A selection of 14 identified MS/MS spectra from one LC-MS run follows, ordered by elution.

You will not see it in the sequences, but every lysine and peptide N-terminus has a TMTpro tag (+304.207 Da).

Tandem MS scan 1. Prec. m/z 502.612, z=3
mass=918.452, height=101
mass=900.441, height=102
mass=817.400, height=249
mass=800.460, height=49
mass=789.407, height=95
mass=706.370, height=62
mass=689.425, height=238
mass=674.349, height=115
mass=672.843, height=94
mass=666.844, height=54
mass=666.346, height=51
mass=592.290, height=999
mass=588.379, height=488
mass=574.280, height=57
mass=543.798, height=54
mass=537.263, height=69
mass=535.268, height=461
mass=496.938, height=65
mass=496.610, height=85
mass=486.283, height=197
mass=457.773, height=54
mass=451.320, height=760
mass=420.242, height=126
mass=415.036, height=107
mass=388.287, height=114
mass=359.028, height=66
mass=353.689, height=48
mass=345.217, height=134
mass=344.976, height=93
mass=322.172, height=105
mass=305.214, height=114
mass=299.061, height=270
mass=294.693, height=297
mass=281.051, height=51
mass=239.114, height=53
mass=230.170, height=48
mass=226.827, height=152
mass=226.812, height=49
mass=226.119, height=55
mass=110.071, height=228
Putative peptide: DDGPQTHK, probability 99%
Annotated peaks: b3+ (592.290) | y1+ (451.320) | y2+ (588.379) | b2+ (535.268) | y2++ (294.693) | b5+ (817.400) | y3+ (689.425) | immonium H (110.071) | y6++ (486.283) | y3++ (345.217) | b1+ (420.242) | tag ion (305.214) | b6-H2O+ (900.441) | b6+ (918.452) | a5+ (789.407) | prec-H2O+++ (496.610) | prec-NH3+++ (496.938) | b3-H2O+ (574.280) | PQ internal (226.119) | y7++ (543.798) | y5++ (457.773) | TH internal (239.114) | y4-NH3+ (800.460)

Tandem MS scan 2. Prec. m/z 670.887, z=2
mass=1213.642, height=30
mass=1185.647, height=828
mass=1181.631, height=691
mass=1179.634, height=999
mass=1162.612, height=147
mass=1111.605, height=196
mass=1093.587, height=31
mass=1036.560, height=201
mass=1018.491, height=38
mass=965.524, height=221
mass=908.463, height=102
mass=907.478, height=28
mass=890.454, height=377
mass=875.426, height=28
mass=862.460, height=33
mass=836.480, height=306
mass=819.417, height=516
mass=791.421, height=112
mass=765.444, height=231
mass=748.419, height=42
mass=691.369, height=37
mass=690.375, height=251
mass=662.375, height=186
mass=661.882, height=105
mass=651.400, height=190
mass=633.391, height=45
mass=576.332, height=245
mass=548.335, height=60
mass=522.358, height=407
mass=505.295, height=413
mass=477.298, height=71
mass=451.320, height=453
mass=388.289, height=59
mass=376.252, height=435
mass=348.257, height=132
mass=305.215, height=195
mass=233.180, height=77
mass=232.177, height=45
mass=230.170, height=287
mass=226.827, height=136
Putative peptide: AEANEAK, probability 99%
Annotated peaks: b5+ (819.417) | y1+ (451.320) | b1+ (376.252) | b2+ (505.295) | y2+ (522.358) | b6+ (890.454) | y5+ (836.480) | b4+ (690.375) | b3+ (576.332) | y4+ (765.444) | y6+ (965.524) | tag ion (305.215) | y3+ (651.400) | prec-NH3++ (662.375) | a1+ (348.257) | a5+ (791.421) | prec-H2O++ (661.882) | a2+ (477.298) | a3+ (548.335) | y3-H2O+ (633.391) | y4-NH3+ (748.419) | a6+ (862.460)

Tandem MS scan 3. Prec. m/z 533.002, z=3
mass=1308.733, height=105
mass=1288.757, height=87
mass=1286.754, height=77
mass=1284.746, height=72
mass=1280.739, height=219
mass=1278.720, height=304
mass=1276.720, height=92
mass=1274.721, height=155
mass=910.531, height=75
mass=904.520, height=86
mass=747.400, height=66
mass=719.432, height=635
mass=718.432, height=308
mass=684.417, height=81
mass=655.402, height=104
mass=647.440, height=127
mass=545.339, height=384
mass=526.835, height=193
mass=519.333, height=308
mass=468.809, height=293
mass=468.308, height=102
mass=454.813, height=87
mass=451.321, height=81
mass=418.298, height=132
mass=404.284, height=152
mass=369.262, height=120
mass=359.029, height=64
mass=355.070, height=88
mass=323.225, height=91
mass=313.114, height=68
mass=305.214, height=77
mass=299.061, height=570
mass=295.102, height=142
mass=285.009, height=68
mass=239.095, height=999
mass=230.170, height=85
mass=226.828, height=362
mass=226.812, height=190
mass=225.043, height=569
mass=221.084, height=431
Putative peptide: KISDLSGLR, probability 90%
Annotated peaks: y5+ (545.339) | b4++ (526.835) | b1++ (369.262) | b7++ (655.402) | tag ion (305.214) | y7+ (747.400)

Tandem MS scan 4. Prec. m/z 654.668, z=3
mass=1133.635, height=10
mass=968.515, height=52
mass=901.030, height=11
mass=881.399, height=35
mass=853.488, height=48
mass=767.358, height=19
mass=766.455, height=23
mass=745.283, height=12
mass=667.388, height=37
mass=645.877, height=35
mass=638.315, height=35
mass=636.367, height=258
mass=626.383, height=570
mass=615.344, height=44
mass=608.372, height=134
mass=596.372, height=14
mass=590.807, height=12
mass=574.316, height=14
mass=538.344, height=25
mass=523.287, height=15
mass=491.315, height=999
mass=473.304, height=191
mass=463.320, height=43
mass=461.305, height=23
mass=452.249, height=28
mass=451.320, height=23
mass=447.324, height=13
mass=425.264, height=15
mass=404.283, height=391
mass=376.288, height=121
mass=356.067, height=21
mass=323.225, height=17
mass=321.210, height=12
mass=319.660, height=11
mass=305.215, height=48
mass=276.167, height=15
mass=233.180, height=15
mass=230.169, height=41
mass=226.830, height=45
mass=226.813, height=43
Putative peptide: M(ox)ADENLDSVEIHLR, probability 90%
Annotated peaks: y8+ (968.515) | y7+ (853.488) | tag ion (305.215) | y5+ (667.388) | b3+ (638.315) | b5+ (881.399) | b1+ (452.249) | y4+ (538.344) | y6+ (766.455) | b4+ (767.358) | b2+ (523.287) | y3+ (425.264) | b3-CH4SO+ (574.316)

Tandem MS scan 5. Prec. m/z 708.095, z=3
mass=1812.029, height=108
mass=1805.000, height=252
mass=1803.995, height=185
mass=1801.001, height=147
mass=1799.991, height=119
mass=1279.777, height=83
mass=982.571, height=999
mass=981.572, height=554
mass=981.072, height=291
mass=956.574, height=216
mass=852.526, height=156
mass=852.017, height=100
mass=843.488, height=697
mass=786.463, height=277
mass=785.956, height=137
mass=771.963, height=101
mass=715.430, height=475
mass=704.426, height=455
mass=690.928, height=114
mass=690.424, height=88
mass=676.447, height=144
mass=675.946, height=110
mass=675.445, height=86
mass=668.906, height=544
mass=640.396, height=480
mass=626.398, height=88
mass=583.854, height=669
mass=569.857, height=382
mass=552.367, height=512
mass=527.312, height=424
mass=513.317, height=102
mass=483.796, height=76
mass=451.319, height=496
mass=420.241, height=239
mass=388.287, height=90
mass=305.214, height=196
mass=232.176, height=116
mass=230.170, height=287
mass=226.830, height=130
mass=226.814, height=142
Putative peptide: DKGGSLLGAYTK, probability 99%
Annotated peaks: y5+ (843.488) | b6++ (583.854) | b8++ (668.906) | y2+ (552.367) | y1+ (451.319) | b7++ (640.396) | y3+ (715.430) | b9++ (704.426) | b5++ (527.312) | y4+ (786.463) | b1+ (420.241) | y6+ (956.574) | tag ion (305.214) | b10++ (785.956) | y11++ (852.017) | b7+ (1279.777) | b4++ (483.796)

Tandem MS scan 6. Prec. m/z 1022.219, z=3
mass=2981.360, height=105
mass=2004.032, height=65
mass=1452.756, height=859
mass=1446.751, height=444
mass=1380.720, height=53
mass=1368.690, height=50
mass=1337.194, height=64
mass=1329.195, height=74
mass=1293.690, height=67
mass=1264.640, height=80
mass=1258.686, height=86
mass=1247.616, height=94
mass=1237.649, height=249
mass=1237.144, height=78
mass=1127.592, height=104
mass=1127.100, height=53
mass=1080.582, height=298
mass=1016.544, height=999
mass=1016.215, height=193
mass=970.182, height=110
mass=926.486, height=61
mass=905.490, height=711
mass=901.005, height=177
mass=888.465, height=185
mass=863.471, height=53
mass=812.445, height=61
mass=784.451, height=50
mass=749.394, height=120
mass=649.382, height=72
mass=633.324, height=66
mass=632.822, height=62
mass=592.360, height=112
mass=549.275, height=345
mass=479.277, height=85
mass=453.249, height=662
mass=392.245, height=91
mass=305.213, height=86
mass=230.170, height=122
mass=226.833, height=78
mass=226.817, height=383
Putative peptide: SSLGYNGGSLQKPFDSIRPNYR, probability 90%
Annotated peaks: prec-NH3+++ (1016.544) | y7+ (905.490) | y7++ (453.249) | y4+ (549.275) | b15++ (1080.582) | prec-H2O+++ (1016.215) | y7-NH3+ (888.465) | b12++ (901.005) | b3+ (592.360) | y17++ iso1 (1127.592) | y10-NH3+ (1247.616) | b1+ (392.245) | tag ion (305.213) | b18++ (1258.686) | b2+ (479.277) | y10+ (1264.640) | y19++ (1237.144) | b4+ (649.382) | y20++ (1293.690) | y10++ iso1 (633.324) | y21++ (1337.194) | y10++ (632.822) | b5+ (812.445) | b6+ (926.486) | y17++ (1127.100) | b11+ (1368.690) | a5+ (784.451)

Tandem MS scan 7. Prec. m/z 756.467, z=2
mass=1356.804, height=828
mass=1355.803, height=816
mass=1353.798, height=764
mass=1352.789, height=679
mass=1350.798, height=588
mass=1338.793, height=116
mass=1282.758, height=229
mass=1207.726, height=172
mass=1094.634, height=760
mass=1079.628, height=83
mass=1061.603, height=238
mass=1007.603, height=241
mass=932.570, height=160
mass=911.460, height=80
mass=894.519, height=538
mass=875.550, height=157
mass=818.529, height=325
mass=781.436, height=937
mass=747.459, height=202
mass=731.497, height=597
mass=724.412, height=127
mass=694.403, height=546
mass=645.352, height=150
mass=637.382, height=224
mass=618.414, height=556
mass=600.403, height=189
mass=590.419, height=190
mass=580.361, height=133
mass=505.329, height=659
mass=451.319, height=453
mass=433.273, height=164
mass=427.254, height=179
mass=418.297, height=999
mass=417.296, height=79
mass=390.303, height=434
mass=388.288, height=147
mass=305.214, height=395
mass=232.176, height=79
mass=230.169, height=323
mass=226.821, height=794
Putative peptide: ISILSGGEK, probability 99%
Annotated peaks: b1+ (418.297) | y5+ (781.436) | y8+ (1094.634) | b2+ (505.329) | b4+ (731.497) | b3+ (618.414) | y4+ (694.403) | y6+ (894.519) | y1+ (451.319) | a1+ (390.303) | tag ion (305.214) | b5+ (818.529) | y7+ (1007.603) | y3+ (637.382) | prec-H2O++ (747.459) | a3+ (590.419) | b3-H2O+ (600.403) | b7+ (932.570) | b6+ (875.550) | y2+ (580.361)

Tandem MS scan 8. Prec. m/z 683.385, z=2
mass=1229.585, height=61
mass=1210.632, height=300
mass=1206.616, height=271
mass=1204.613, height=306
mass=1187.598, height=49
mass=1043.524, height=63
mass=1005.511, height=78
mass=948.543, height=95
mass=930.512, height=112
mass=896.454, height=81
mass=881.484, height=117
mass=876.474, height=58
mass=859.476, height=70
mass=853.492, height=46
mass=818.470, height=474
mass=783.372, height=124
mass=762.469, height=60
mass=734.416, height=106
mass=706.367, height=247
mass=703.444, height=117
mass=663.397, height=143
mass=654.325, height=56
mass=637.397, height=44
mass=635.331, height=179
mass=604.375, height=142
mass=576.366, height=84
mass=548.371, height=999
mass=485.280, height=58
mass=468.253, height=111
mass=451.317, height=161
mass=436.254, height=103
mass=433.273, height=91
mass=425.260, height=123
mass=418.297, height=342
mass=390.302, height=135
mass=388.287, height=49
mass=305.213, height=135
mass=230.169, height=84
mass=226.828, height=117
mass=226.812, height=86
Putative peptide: MAGLGFPGGVR, probability 90%
Annotated peaks: tag ion (305.213) | b6+ (881.484) | y10+ (930.512) | y5-NH3+ (468.253) | b5+ (734.416) | b1+ (436.254) | y9+ (859.476) | y5+ (485.280) | a6+ (853.492)
Probable co-eluting peptide: QSDALGEFIENDHLR (3+, m/z 683.35): y3+ (425.260) | b3+ (635.331) | y5+ (654.325) | b4+ (706.367) | y6+ (783.372) | b6+ (876.474) | y7+ (896.454) | b7+ (1005.511) | y8+ (1043.524) | y10+ (1229.585)

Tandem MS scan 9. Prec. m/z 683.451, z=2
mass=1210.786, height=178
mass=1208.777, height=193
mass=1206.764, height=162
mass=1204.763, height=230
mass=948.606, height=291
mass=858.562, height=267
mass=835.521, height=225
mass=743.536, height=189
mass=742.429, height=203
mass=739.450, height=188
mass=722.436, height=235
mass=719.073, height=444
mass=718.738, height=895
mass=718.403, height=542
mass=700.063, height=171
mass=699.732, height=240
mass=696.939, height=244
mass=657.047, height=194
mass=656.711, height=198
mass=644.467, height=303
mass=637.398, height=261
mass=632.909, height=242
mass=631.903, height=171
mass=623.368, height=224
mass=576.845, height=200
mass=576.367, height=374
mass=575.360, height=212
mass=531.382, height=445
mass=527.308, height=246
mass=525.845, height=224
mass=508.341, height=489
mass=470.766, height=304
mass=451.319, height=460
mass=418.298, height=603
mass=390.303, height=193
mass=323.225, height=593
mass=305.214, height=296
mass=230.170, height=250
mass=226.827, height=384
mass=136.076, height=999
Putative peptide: LILVDGK, probability 85%; alternatively IIIVDGK, probability 10%
These differ only by I and L, which have the same mass.
Annotated peaks, taking the likeliest candidate: b1+ (418.298) | y2+ (508.341) | y1+ (451.319) | b2+ (531.382) | b3+ (644.467) | tag ion (305.214) | y6+ (948.606) | b5+ (858.562) | y4+ (722.436) | y5+ (835.521) | y3+ (623.368) | a1+ (390.303) | b4+ (743.536)

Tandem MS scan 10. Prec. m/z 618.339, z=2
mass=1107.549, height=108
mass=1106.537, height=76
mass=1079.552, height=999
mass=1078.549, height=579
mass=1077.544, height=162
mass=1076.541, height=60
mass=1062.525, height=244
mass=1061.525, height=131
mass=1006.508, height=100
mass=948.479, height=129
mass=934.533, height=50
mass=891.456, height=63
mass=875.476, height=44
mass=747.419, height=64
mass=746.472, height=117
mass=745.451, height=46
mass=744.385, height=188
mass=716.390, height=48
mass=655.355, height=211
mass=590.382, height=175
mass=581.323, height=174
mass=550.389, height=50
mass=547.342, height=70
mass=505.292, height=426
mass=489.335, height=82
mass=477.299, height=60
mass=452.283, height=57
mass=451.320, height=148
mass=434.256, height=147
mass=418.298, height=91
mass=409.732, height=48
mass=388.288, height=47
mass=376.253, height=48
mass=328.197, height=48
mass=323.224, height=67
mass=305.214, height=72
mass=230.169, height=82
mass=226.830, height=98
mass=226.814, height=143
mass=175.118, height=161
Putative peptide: FEYFGLR, probability 99%
Annotated peaks: y5+ (655.355) | b3+ (744.385) | b2+ (581.323) | y1+ (175.118) | b5+ (948.479) | tag ion (305.214) | b4+ (891.456) | b1+ (452.283) | a3+ (716.390) | y3-NH3+ (328.197)

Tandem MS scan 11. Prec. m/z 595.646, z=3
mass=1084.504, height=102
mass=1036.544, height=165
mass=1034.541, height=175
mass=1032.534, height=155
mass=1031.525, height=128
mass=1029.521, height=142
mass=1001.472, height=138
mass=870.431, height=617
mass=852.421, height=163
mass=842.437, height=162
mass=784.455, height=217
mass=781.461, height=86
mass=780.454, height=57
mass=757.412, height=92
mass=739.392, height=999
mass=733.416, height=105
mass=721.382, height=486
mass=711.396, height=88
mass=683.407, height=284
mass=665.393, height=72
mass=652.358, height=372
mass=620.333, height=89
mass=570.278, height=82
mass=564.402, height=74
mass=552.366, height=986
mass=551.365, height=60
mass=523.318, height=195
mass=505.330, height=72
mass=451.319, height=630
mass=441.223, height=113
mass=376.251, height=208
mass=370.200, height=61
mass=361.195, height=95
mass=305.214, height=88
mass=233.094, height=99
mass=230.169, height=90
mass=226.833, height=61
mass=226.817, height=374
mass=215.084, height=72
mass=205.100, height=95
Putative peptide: AFESMMTMTK, probability 99%
Annotated peaks: b4+ (739.392) | y2+ (552.366) | y1+ (451.319) | b5+ (870.431) | b4-H2O+ (721.382) | b3+ (652.358) | y3+ (683.407) | y4+ (784.455) | b1+ (376.251) | b2+ (523.318) | b5-H2O+ (852.421) | a5+ (842.437) | b6+ (1001.472) | b7-H2O+ (1084.504) | MT internal (233.094) | MT-CO internal (205.100) | tag ion (305.214) | a4+ (711.396) | y3-H2O+ (665.393) | MT-H2O internal (215.084)

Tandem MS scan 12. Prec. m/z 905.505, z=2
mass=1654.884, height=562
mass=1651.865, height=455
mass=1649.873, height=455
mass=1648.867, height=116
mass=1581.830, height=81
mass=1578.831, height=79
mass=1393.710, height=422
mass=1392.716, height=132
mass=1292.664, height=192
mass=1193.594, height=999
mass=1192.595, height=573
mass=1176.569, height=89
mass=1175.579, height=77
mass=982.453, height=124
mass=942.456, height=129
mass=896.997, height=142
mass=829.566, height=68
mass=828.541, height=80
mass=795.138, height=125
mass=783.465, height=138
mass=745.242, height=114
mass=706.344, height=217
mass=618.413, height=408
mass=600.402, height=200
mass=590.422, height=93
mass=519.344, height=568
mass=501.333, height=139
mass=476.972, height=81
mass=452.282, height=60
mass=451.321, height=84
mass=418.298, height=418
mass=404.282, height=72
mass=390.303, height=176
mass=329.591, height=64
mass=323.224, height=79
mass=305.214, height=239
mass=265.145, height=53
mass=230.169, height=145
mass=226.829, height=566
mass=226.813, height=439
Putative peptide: LTVPLFEGGTTQSR, probability 90%
Annotated peaks: y11+ (1192.595) | b2+ (519.344) | b1+ (418.298) | b3+ (618.413) | tag ion (305.214) | y7+ (706.344) | b3-H2O+ (600.402) | a1+ (390.303) | prec-NH3++ (896.997) | b2-H2O+ (501.333) | y13+ (1392.716) | y9+ (982.453) | a3+ (590.422) | b5+ (828.541) | y11-NH3+ (1175.579)

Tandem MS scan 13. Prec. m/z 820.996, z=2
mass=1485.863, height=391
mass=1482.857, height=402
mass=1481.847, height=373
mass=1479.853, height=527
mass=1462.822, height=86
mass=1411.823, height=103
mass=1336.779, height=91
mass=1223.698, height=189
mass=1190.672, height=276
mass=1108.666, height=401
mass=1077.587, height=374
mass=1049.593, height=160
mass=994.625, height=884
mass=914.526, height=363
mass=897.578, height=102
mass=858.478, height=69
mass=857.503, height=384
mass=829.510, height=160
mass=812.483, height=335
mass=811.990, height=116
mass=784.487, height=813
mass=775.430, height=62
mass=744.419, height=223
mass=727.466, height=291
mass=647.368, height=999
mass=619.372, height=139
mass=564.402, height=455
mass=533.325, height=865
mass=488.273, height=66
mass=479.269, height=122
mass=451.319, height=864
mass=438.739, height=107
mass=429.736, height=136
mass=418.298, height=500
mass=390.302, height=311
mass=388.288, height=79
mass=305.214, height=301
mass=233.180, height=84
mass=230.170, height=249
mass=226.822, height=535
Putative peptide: IDNPLGYLK, probability 99%
Annotated peaks: b3+ (647.368) | y6+ (994.625) | b2+ (533.325) | y1+ (451.319) | y4+ (784.487) | b1+ (418.298) | y2+ (564.402) | y7+ (1108.666) | b5+ (857.503) | b7+ (1077.587) | b6+ (914.526) | prec-NH3++ (812.483) | a1+ (390.302) | tag ion (305.214) | y3+ (727.466) | b8+ (1190.672) | b4+ (744.419) | y8+ (1223.698) | a5+ (829.510) | a7+ (1049.593) | a3+ (619.372) | prec-H2O++ (811.990) | y5+ (897.578)

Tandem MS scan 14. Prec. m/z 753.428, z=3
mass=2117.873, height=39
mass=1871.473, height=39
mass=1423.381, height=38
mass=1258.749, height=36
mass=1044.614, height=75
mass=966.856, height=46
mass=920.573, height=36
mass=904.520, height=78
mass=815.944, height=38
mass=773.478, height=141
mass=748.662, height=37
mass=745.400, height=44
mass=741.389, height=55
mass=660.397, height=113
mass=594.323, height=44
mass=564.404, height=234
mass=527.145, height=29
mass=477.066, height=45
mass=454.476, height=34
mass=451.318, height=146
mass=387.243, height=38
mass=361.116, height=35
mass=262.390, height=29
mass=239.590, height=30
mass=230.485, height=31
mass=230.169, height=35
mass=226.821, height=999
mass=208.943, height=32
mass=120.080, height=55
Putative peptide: AVGAGIMSM(ox)SLENILK, probability 85%
Annotated peaks: y2+ (564.404) | y1+ (451.318) | b6+ (773.478) | b5+ (660.397) | b7+ (904.520) | y5+ (920.573)

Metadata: Sample from Bdellovibrio bacteriovorus HD100. Sample details: strain: HD100 and K-12 MG1655; material: cell pellet; genotype: wild type; medium: Ca/HEPES buffer. Protein digestion was performed with trypsin. The measurements were made on Orbitrap Fusion Lumos.